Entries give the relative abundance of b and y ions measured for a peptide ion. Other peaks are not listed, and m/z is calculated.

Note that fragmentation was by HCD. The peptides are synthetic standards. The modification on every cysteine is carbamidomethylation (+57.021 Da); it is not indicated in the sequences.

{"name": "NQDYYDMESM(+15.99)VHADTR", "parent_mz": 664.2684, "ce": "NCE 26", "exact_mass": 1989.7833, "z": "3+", "peaks": [
  {"peak_mz": 874.848, "int": 100, "ann": "y14²⁺"},
  {"peak_mz": 735.803, "int": 68, "ann": "y12²⁺"},
  {"peak_mz": 276.167, "int": 62, "ann": "y2"},
  {"peak_mz": 654.271, "int": 59, "ann": "y11²⁺"},
  {"peak_mz": 817.335, "int": 49, "ann": "y13²⁺"},
  {"peak_mz": 243.109, "int": 46, "ann": "b2"},
  {"peak_mz": 596.758, "int": 27, "ann": "y10²⁺"},
  {"peak_mz": 358.136, "int": 27, "ann": "b3"},
  {"peak_mz": 599.290, "int": 25, "ann": "y5"},
  {"peak_mz": 932.425, "int": 14, "ann": "y8"},
  {"peak_mz": 462.231, "int": 10, "ann": "y4"},
  {"peak_mz": 531.238, "int": 6, "ann": "y9²⁺"},
  {"peak_mz": 466.716, "int": 6, "ann": "y8²⁺"},
  {"peak_mz": 175.119, "int": 6, "ann": "y1"},
  {"peak_mz": 698.358, "int": 5, "ann": "y6"},
  {"peak_mz": 521.199, "int": 5, "ann": "b4"},
  {"peak_mz": 300.148, "int": 5, "ann": "y5²⁺"},
  {"peak_mz": 1061.468, "int": 4, "ann": "y9"}
]}

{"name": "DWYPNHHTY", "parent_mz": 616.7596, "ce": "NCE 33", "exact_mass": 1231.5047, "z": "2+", "peaks": [
  {"peak_mz": 302.114, "int": 100, "ann": "b2"},
  {"peak_mz": 768.342, "int": 70, "ann": "y6"},
  {"peak_mz": 931.406, "int": 26, "ann": "y7"},
  {"peak_mz": 420.188, "int": 22, "ann": "y3"},
  {"peak_mz": 384.675, "int": 20, "ann": "y6²⁺"},
  {"peak_mz": 466.206, "int": 17, "ann": "y7²⁺"},
  {"peak_mz": 557.247, "int": 14, "ann": "y4"},
  {"peak_mz": 182.081, "int": 8, "ann": "y1"},
  {"peak_mz": 671.290, "int": 7, "ann": "y5"},
  {"peak_mz": 283.129, "int": 7, "ann": "y2"},
  {"peak_mz": 465.177, "int": 2, "ann": "b3"},
  {"peak_mz": 950.390, "int": 2, "ann": "b7"},
  {"peak_mz": 336.148, "int": 1, "ann": "y5²⁺"},
  {"peak_mz": 813.331, "int": 1, "ann": "b6"}
]}

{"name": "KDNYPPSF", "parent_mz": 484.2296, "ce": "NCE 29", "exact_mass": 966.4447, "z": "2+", "peaks": [
  {"peak_mz": 447.224, "int": 100, "ann": "y4"},
  {"peak_mz": 166.086, "int": 85, "ann": "y1"},
  {"peak_mz": 521.235, "int": 80, "ann": "b4"},
  {"peak_mz": 618.288, "int": 63, "ann": "b5"},
  {"peak_mz": 802.373, "int": 45, "ann": "b7"},
  {"peak_mz": 350.171, "int": 37, "ann": "y3"},
  {"peak_mz": 253.118, "int": 16, "ann": "y2"},
  {"peak_mz": 309.648, "int": 15, "ann": "b5²⁺"},
  {"peak_mz": 244.129, "int": 9, "ann": "b2"},
  {"peak_mz": 358.172, "int": 7, "ann": "b3"},
  {"peak_mz": 358.174, "int": 7, "ann": "b6²⁺"},
  {"peak_mz": 401.690, "int": 4, "ann": "b7²⁺"},
  {"peak_mz": 715.341, "int": 4, "ann": "b6"},
  {"peak_mz": 261.121, "int": 1, "ann": "b4²⁺"}
]}

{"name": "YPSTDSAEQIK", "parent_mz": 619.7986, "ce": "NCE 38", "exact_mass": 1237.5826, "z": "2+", "peaks": [
  {"peak_mz": 978.474, "int": 100, "ann": "y9"},
  {"peak_mz": 891.442, "int": 50, "ann": "y8"},
  {"peak_mz": 675.367, "int": 40, "ann": "y6"},
  {"peak_mz": 790.394, "int": 36, "ann": "y7"},
  {"peak_mz": 147.113, "int": 31, "ann": "y1"},
  {"peak_mz": 261.123, "int": 27, "ann": "b2"},
  {"peak_mz": 538.267, "int": 25, "ann": "y10²⁺"},
  {"peak_mz": 388.255, "int": 21, "ann": "y3"},
  {"peak_mz": 517.298, "int": 20, "ann": "y4"},
  {"peak_mz": 260.197, "int": 19, "ann": "y2"},
  {"peak_mz": 1075.527, "int": 15, "ann": "y10"},
  {"peak_mz": 588.335, "int": 14, "ann": "y5"},
  {"peak_mz": 348.155, "int": 6, "ann": "b3"},
  {"peak_mz": 851.342, "int": 6, "ann": "b8"},
  {"peak_mz": 722.299, "int": 2, "ann": "b7"},
  {"peak_mz": 651.262, "int": 2, "ann": "b6"},
  {"peak_mz": 564.230, "int": 2, "ann": "b5"}
]}

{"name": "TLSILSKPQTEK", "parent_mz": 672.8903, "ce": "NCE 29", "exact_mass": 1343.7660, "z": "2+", "peaks": [
  {"peak_mz": 565.824, "int": 100, "ann": "y10²⁺"},
  {"peak_mz": 817.441, "int": 92, "ann": "y7"},
  {"peak_mz": 602.314, "int": 90, "ann": "y5"},
  {"peak_mz": 930.525, "int": 90, "ann": "y8"},
  {"peak_mz": 1130.642, "int": 73, "ann": "y10"},
  {"peak_mz": 215.139, "int": 54, "ann": "b2"},
  {"peak_mz": 302.171, "int": 49, "ann": "b3"},
  {"peak_mz": 730.409, "int": 26, "ann": "y6"},
  {"peak_mz": 415.255, "int": 19, "ann": "b4"},
  {"peak_mz": 1043.609, "int": 19, "ann": "y9"},
  {"peak_mz": 522.308, "int": 17, "ann": "y9²⁺"},
  {"peak_mz": 465.766, "int": 16, "ann": "y8²⁺"},
  {"peak_mz": 622.366, "int": 16, "ann": "y11²⁺"},
  {"peak_mz": 377.203, "int": 13, "ann": "y3"},
  {"peak_mz": 147.113, "int": 11, "ann": "y1"},
  {"peak_mz": 528.339, "int": 8, "ann": "b5"},
  {"peak_mz": 276.155, "int": 5, "ann": "y2"},
  {"peak_mz": 615.371, "int": 3, "ann": "b6"},
  {"peak_mz": 505.262, "int": 3, "ann": "y4"},
  {"peak_mz": 743.466, "int": 3, "ann": "b7"},
  {"peak_mz": 1069.625, "int": 2, "ann": "b10"},
  {"peak_mz": 968.578, "int": 1, "ann": "b9"}
]}

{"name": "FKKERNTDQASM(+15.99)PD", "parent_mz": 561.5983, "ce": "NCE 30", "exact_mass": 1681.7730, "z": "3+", "peaks": [
  {"peak_mz": 231.098, "int": 100, "ann": "y2"},
  {"peak_mz": 726.849, "int": 50, "ann": "b12²⁺"},
  {"peak_mz": 653.331, "int": 18, "ann": "b11²⁺"},
  {"peak_mz": 609.815, "int": 11, "ann": "b10²⁺"},
  {"peak_mz": 276.171, "int": 4, "ann": "b2"},
  {"peak_mz": 574.296, "int": 3, "ann": "b9²⁺"},
  {"peak_mz": 510.267, "int": 3, "ann": "b8²⁺"},
  {"peak_mz": 378.133, "int": 2, "ann": "y3"},
  {"peak_mz": 1019.527, "int": 1, "ann": "b8"},
  {"peak_mz": 1218.623, "int": 1, "ann": "b10"},
  {"peak_mz": 1147.585, "int": 1, "ann": "b9"}
]}

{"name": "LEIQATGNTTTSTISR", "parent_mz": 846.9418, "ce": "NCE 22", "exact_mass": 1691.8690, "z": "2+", "peaks": [
  {"peak_mz": 1138.570, "int": 100, "ann": "y11"},
  {"peak_mz": 725.878, "int": 97, "ann": "y14²⁺"},
  {"peak_mz": 1037.522, "int": 87, "ann": "y10"},
  {"peak_mz": 1209.607, "int": 84, "ann": "y12"},
  {"peak_mz": 669.336, "int": 49, "ann": "y13²⁺"},
  {"peak_mz": 243.134, "int": 45, "ann": "b2"},
  {"peak_mz": 555.314, "int": 41, "ann": "b5"},
  {"peak_mz": 1337.666, "int": 31, "ann": "y13"},
  {"peak_mz": 484.277, "int": 30, "ann": "b4"},
  {"peak_mz": 656.361, "int": 29, "ann": "b6"},
  {"peak_mz": 866.458, "int": 27, "ann": "y8"},
  {"peak_mz": 765.410, "int": 24, "ann": "y7"},
  {"peak_mz": 262.151, "int": 23, "ann": "y2"},
  {"peak_mz": 980.501, "int": 23, "ann": "y9"},
  {"peak_mz": 356.218, "int": 19, "ann": "b3"},
  {"peak_mz": 664.362, "int": 19, "ann": "y6"},
  {"peak_mz": 563.315, "int": 17, "ann": "y5"},
  {"peak_mz": 476.283, "int": 11, "ann": "y4"},
  {"peak_mz": 928.473, "int": 9, "ann": "b9"},
  {"peak_mz": 375.235, "int": 8, "ann": "y3"},
  {"peak_mz": 827.426, "int": 8, "ann": "b8"},
  {"peak_mz": 713.383, "int": 7, "ann": "b7"},
  {"peak_mz": 1450.750, "int": 7, "ann": "y14"},
  {"peak_mz": 175.119, "int": 5, "ann": "y1"},
  {"peak_mz": 1431.733, "int": 5, "ann": "b14"},
  {"peak_mz": 1029.521, "int": 4, "ann": "b10"},
  {"peak_mz": 790.400, "int": 3, "ann": "y15²⁺"},
  {"peak_mz": 1130.569, "int": 2, "ann": "b11"},
  {"peak_mz": 605.307, "int": 2, "ann": "y12²⁺"}
]}

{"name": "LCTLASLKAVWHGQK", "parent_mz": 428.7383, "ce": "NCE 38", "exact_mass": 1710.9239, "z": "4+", "peaks": [
  {"peak_mz": 469.252, "int": 100, "ann": "y4"},
  {"peak_mz": 825.437, "int": 94, "ann": "y7"},
  {"peak_mz": 332.193, "int": 87, "ann": "y3"},
  {"peak_mz": 655.331, "int": 63, "ann": "y5"},
  {"peak_mz": 147.113, "int": 48, "ann": "y1"},
  {"peak_mz": 754.399, "int": 42, "ann": "y6"},
  {"peak_mz": 953.532, "int": 30, "ann": "y8"},
  {"peak_mz": 477.269, "int": 29, "ann": "y8²⁺"},
  {"peak_mz": 375.170, "int": 21, "ann": "b3"},
  {"peak_mz": 612.846, "int": 20, "ann": "y11²⁺"},
  {"peak_mz": 274.122, "int": 20, "ann": "b2"},
  {"peak_mz": 275.171, "int": 16, "ann": "y2"},
  {"peak_mz": 577.327, "int": 15, "ann": "y10²⁺"},
  {"peak_mz": 622.347, "int": 15, "ann": "b11²⁺"},
  {"peak_mz": 235.130, "int": 9, "ann": "y4²⁺"},
  {"peak_mz": 533.811, "int": 8, "ann": "y9²⁺"},
  {"peak_mz": 669.388, "int": 7, "ann": "y12²⁺"},
  {"peak_mz": 413.222, "int": 5, "ann": "y7²⁺"},
  {"peak_mz": 356.210, "int": 5, "ann": "y9³⁺"},
  {"peak_mz": 1153.648, "int": 5, "ann": "y10"},
  {"peak_mz": 1066.616, "int": 4, "ann": "y9"},
  {"peak_mz": 328.169, "int": 4, "ann": "y5²⁺"},
  {"peak_mz": 408.900, "int": 2, "ann": "y11³⁺"},
  {"peak_mz": 377.703, "int": 2, "ann": "y6²⁺"},
  {"peak_mz": 719.387, "int": 2, "ann": "b13²⁺"}
]}

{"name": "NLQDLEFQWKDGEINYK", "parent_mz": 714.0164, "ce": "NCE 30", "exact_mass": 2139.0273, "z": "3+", "peaks": [
  {"peak_mz": 892.928, "int": 100, "ann": "y14²⁺"},
  {"peak_mz": 714.351, "int": 91, "ann": "y11²⁺"},
  {"peak_mz": 838.394, "int": 89, "ann": "y7"},
  {"peak_mz": 228.134, "int": 71, "ann": "b2"},
  {"peak_mz": 956.957, "int": 71, "ann": "y15²⁺"},
  {"peak_mz": 966.489, "int": 65, "ann": "y8"},
  {"peak_mz": 1152.568, "int": 64, "ann": "y9"},
  {"peak_mz": 310.176, "int": 63, "ann": "y2"},
  {"peak_mz": 835.415, "int": 62, "ann": "y13²⁺"},
  {"peak_mz": 424.219, "int": 59, "ann": "y3"},
  {"peak_mz": 723.367, "int": 57, "ann": "y6"},
  {"peak_mz": 778.873, "int": 46, "ann": "y12²⁺"},
  {"peak_mz": 537.303, "int": 37, "ann": "y4"},
  {"peak_mz": 147.113, "int": 36, "ann": "y1"},
  {"peak_mz": 356.193, "int": 31, "ann": "b3"},
  {"peak_mz": 1427.695, "int": 23, "ann": "y11"},
  {"peak_mz": 1280.627, "int": 15, "ann": "y10"},
  {"peak_mz": 576.788, "int": 14, "ann": "y9²⁺"},
  {"peak_mz": 471.220, "int": 10, "ann": "b4"},
  {"peak_mz": 483.748, "int": 9, "ann": "y8²⁺"},
  {"peak_mz": 666.346, "int": 5, "ann": "y5"},
  {"peak_mz": 1556.738, "int": 5, "ann": "y12"},
  {"peak_mz": 640.817, "int": 4, "ann": "y10²⁺"}
]}

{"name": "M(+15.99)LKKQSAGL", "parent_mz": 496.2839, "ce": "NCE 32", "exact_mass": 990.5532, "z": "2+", "peaks": [
  {"peak_mz": 731.441, "int": 100, "ann": "y7"},
  {"peak_mz": 189.123, "int": 90, "ann": "y2"},
  {"peak_mz": 603.346, "int": 64, "ann": "y6"},
  {"peak_mz": 132.102, "int": 42, "ann": "y1"},
  {"peak_mz": 402.226, "int": 30, "ann": "b7²⁺"},
  {"peak_mz": 261.127, "int": 27, "ann": "b2"},
  {"peak_mz": 366.224, "int": 20, "ann": "y7²⁺"},
  {"peak_mz": 430.737, "int": 19, "ann": "b8²⁺"},
  {"peak_mz": 803.444, "int": 19, "ann": "b7"},
  {"peak_mz": 645.375, "int": 18, "ann": "b5"},
  {"peak_mz": 422.766, "int": 17, "ann": "y8²⁺"},
  {"peak_mz": 260.160, "int": 16, "ann": "y3"},
  {"peak_mz": 844.525, "int": 15, "ann": "y8"},
  {"peak_mz": 517.317, "int": 10, "ann": "b4"},
  {"peak_mz": 860.466, "int": 9, "ann": "b8"},
  {"peak_mz": 366.707, "int": 8, "ann": "b6²⁺"},
  {"peak_mz": 475.251, "int": 8, "ann": "y5"},
  {"peak_mz": 389.222, "int": 5, "ann": "b3"},
  {"peak_mz": 323.191, "int": 4, "ann": "b5²⁺"},
  {"peak_mz": 347.193, "int": 4, "ann": "y4"}
]}

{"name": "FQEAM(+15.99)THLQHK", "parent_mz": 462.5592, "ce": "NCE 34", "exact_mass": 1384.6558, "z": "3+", "peaks": [
  {"peak_mz": 147.113, "int": 100, "ann": "y1"},
  {"peak_mz": 284.172, "int": 72, "ann": "y2"},
  {"peak_mz": 276.134, "int": 70, "ann": "b2"},
  {"peak_mz": 555.772, "int": 60, "ann": "y9²⁺"},
  {"peak_mz": 491.250, "int": 53, "ann": "y8²⁺"},
  {"peak_mz": 763.421, "int": 47, "ann": "y6"},
  {"peak_mz": 525.314, "int": 42, "ann": "y4"},
  {"peak_mz": 662.373, "int": 40, "ann": "y5"},
  {"peak_mz": 455.732, "int": 35, "ann": "y7²⁺"},
  {"peak_mz": 412.230, "int": 26, "ann": "y3"},
  {"peak_mz": 382.214, "int": 20, "ann": "y6²⁺"},
  {"peak_mz": 331.690, "int": 16, "ann": "y5²⁺"},
  {"peak_mz": 619.801, "int": 16, "ann": "y10²⁺"},
  {"peak_mz": 981.493, "int": 11, "ann": "y8"}
]}

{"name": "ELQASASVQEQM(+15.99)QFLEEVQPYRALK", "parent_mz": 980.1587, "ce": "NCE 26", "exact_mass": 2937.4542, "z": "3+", "peaks": [
  {"peak_mz": 1249.123, "int": 100, "ann": "y21²⁺"},
  {"peak_mz": 1170.089, "int": 80, "ann": "y19²⁺"},
  {"peak_mz": 1284.642, "int": 71, "ann": "y22²⁺"},
  {"peak_mz": 1077.038, "int": 60, "ann": "y17²⁺"},
  {"peak_mz": 1205.607, "int": 53, "ann": "y20²⁺"},
  {"peak_mz": 747.451, "int": 33, "ann": "y6"},
  {"peak_mz": 1013.009, "int": 27, "ann": "y16²⁺"},
  {"peak_mz": 371.193, "int": 27, "ann": "b3"},
  {"peak_mz": 1126.573, "int": 26, "ann": "y18²⁺"},
  {"peak_mz": 948.488, "int": 17, "ann": "y15²⁺"},
  {"peak_mz": 1340.140, "int": 16, "ann": "b23²⁺"},
  {"peak_mz": 875.510, "int": 14, "ann": "y7"},
  {"peak_mz": 442.230, "int": 11, "ann": "b4"},
  {"peak_mz": 1232.663, "int": 9, "ann": "y10"},
  {"peak_mz": 884.459, "int": 9, "ann": "y14²⁺"},
  {"peak_mz": 1345.747, "int": 8, "ann": "y11"},
  {"peak_mz": 243.134, "int": 8, "ann": "b2"},
  {"peak_mz": 616.835, "int": 6, "ann": "y10²⁺"},
  {"peak_mz": 600.299, "int": 6, "ann": "b6"},
  {"peak_mz": 1348.671, "int": 5, "ann": "y23²⁺"},
  {"peak_mz": 1492.816, "int": 5, "ann": "y12"},
  {"peak_mz": 1103.621, "int": 5, "ann": "y9"},
  {"peak_mz": 1043.500, "int": 5, "ann": "b10"}
]}